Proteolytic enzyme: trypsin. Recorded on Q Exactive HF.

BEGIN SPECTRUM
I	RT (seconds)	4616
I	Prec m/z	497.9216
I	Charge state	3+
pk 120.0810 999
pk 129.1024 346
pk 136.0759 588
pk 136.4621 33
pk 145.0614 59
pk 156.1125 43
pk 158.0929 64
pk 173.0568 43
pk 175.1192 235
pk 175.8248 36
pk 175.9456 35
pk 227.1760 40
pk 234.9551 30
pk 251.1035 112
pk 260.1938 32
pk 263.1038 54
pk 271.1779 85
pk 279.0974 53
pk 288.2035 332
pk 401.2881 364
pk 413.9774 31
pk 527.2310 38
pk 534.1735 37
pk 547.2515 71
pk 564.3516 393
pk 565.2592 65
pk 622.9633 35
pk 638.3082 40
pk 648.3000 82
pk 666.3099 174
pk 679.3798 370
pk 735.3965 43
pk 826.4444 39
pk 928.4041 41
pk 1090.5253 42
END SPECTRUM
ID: DGTKYTFDYILR (prob. 0.99)
Chemical formula: C69H102N16O21 | Monoisotopic mass: 1490.7405 Da | Error: +1.6 ppm | Precursor neutral mass: 1490.743 Da | Stretches of unproven order: D1-G2, T3-Y5
Interpreted peaks:
* 175.1192 = y1
* 288.2035 = y2
* 401.2881 = y3
* 564.3516 = y4
* 679.3798 = y5
* 826.4444 = y6
* 173.0568 = b2
* 565.2592 = b5
* 666.3099 = b6
* 928.4041 = b8
* 158.0929 = y1-NH3
* 271.1779 = y2-NH3
* 547.2515 = b5-H2O
* 648.3000 = b6-H2O
* 145.0614 = a2
* 227.1760 = int(IL)
* 251.1035 = int(DY-CO)
* 263.1038 = int(FD)
* 279.0974 = int(DY)
* 120.0810 = immonium F
* 136.0759 = immonium Y